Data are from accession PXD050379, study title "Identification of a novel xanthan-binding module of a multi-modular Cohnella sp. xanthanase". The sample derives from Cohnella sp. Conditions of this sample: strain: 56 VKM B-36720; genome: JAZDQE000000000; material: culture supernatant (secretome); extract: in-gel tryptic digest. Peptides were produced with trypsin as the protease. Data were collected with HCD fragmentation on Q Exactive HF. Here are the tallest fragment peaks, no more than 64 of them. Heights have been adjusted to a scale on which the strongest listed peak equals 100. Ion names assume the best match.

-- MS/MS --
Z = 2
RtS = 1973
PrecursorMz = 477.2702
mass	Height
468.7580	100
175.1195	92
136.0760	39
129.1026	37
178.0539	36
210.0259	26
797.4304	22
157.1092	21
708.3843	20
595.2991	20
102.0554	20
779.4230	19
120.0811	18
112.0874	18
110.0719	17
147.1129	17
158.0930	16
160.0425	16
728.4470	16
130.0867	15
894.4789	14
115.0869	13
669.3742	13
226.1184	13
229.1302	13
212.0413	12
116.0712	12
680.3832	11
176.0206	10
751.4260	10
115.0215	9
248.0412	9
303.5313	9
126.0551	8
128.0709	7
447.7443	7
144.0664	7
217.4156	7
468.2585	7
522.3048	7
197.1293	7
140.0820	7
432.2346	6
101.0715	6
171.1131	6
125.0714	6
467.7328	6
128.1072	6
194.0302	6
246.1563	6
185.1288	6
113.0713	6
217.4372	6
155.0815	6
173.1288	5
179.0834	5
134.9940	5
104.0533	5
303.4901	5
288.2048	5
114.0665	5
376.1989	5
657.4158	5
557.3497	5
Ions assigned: [(175.1195, "y1 +R"), (246.1563, "y2 +A"), (522.3048, "y4 +YI"), (669.3742, "y5 +F"), (797.4304, "y6 +Q"), (432.2346, "b3 +RQF"), (595.2991, "b4 +Y"), (708.3843, "b5 +I"), (779.4230, "b6 +A"), (157.1092, "y1-18"), (158.0930, "y1-17"), (229.1302, "y2-17"), (751.4260, "a6"), (468.7580, "precursor-17^2+"), (185.1288, "int(IA)"), (101.0715, "imm. Q"), (112.0874, "imm. R-17"), (120.0811, "imm. F"), (136.0760, "imm. Y")]
Sequence: RQFYIAR
Est. probability: 0.99
PTMs: none; Chemical formula: C44H68N14O10; Calculated monoisotopic mass: 952.5243 Da; Matched intensity: 49%; Bond coverage: 6 of 6; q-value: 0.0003; From protein: PspA/IM30 family protein (KB449_21310, A0ABT6TKY6); Position in protein: 136-142